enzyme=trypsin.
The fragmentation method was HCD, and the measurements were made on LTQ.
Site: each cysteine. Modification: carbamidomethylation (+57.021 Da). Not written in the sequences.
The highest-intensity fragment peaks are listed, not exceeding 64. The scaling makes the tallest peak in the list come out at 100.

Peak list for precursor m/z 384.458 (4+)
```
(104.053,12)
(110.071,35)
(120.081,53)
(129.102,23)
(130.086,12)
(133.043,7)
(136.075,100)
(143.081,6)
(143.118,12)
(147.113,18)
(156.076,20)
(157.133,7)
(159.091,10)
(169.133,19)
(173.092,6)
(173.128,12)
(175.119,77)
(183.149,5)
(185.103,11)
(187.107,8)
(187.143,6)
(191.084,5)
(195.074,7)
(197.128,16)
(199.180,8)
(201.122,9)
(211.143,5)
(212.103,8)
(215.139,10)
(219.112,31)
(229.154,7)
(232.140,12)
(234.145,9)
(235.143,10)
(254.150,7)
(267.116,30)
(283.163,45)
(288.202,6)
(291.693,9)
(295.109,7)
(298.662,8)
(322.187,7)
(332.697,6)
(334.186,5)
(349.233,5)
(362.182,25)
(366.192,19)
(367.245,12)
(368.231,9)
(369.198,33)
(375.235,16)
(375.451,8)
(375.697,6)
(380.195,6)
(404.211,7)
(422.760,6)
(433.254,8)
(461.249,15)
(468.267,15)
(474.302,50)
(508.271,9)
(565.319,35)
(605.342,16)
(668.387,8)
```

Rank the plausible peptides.
ELHVYGTAVPVHGR (confident, 99%)

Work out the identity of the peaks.
* 110.071 = imm(H)
* 136.075 = imm(Y)
* 169.133 = VP-CO internal
* 173.092 = TA internal
* 175.119 = y1
* 185.103 = y3^2
* 197.128 = VP internal
* 215.139 = a2
* 232.140 = y2
* 283.163 = y5^2
* 332.697 = y6^2
* 334.186 = PVH internal
* 362.182 = b3-H2O
* 369.198 = y3
* 380.195 = b3
* 433.254 = VPVH internal
* 461.249 = b4-H2O
* 468.267 = y4
* 565.319 = y5

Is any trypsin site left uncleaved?
Count: 0.